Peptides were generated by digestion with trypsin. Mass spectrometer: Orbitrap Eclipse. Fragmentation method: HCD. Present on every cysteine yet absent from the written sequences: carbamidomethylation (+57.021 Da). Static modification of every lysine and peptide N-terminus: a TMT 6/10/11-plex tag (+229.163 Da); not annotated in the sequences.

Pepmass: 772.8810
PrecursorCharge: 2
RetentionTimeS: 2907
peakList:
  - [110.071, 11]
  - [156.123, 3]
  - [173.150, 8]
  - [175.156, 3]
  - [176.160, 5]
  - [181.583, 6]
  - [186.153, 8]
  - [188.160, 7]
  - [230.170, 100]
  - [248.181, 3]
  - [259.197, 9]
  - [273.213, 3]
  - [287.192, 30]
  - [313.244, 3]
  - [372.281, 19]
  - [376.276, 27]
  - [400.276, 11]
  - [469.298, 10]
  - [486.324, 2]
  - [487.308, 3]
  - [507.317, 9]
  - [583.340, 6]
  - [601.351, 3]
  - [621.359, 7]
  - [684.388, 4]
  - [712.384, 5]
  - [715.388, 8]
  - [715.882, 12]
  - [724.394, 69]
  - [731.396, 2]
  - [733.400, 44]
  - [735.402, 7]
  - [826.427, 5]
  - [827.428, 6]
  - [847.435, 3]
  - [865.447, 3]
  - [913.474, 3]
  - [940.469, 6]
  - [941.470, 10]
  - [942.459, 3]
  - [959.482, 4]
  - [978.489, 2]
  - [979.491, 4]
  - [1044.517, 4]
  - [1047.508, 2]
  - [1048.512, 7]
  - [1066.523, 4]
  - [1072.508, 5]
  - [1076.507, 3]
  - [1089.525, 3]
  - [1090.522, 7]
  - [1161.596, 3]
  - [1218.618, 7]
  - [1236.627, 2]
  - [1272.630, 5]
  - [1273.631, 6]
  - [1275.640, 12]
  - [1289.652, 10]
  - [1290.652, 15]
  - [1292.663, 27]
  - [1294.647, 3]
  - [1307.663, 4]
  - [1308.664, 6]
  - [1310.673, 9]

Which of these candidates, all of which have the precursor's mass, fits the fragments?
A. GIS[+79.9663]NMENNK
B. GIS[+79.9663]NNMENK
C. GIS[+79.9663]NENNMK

Option C, GIS[+79.9663]NENNMK.

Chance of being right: 99%
Marked peaks: whole tag 230.170; a1 259.197; b1 287.192; a2 372.281; y1 376.276; b2 400.276; b3-H3PO4 469.298; y2 507.317; b4-H3PO4 583.340; y3 621.359; b5-H3PO4 712.384; y4 735.402; b6-H3PO4 826.427; b7-H3PO4 940.469; y6 978.489; y7-H3PO4 1047.508